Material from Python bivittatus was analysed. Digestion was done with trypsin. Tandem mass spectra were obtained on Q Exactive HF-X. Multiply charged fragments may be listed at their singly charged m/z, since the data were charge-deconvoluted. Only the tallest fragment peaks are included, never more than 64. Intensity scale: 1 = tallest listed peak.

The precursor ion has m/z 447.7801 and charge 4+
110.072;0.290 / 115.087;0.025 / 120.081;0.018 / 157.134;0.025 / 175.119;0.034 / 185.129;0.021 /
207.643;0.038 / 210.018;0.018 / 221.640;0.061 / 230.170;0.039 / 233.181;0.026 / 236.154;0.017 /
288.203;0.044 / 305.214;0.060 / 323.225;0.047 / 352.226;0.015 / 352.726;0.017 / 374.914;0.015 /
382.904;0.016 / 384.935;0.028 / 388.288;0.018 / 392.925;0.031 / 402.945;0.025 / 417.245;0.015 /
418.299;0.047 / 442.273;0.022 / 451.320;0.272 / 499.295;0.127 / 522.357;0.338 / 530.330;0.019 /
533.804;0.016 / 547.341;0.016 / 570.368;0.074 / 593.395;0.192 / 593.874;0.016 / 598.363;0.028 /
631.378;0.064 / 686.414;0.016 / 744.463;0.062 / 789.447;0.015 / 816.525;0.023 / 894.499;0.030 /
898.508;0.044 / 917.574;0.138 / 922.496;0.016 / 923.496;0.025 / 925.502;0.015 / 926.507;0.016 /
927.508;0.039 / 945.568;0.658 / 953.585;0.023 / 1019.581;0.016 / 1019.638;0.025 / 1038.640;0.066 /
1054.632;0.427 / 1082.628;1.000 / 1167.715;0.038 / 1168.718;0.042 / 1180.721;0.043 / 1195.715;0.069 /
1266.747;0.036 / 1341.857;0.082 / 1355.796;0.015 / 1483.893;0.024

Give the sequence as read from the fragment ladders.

Precursor neutral mass is 1787.091 Da (m/z 447.7801, charge state 4+).

Stepping through the y ions from the C-terminus, beginning from water plus a proton (19.018):
y1 451.320: +432.302 = K(+304.21)
y2 522.357: +71.037 = A
y3 593.395: +71.038 = A
What is left from the last y ion to MH+: 1194.70 = a stretch of undetermined residues

b series, read from the N-terminus, beginning at a proton (1.007):
b1 418.299: +417.292 = L/I with the terminal +304.21
b2 547.341: +129.042 = E
b4 816.525: +269.184 = possibly L/I + R (order not shown)
b5 945.568: +129.043 = E
b6 1082.628: +137.060 = H
b7 1195.715: +113.087 = L/I
b8 1266.747: +71.032 = A
Interval from the last b ion to the full peptide (MH+ less H2O): 503.34 = possibly A + K(+304.21) (order not shown)

These singly charged ions give only part of the sequence: [+304.2071]-LE(269.184 Da)EHLAAK[+304.2071]. Mass does not tell L from I, so L stands for either.

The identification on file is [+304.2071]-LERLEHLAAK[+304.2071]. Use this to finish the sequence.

- RL: calculated 269.185, observed 269.184
Calculated mass 1787.091 Da; observed 1787.091 Da.

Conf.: almost certain, 99%
Annotation: b6 = 1082.63; b5 = 945.57; a6 = 1054.63; y2 = 522.36; imm(H) = 110.07; y1 = 451.32; y3 = 593.40; a5 = 917.57; b7 = 1195.72; tag ion = 305.21; b1 = 418.30; a7 M+1 = 1168.72; a7 = 1167.72; b8 = 1266.75; b7^2+ = 598.36; internal LA-CO = 157.13; b4 = 816.53; internal LA = 185.13; b3-NH3 = 686.41; b2 = 547.34; b3^2+ = 352.23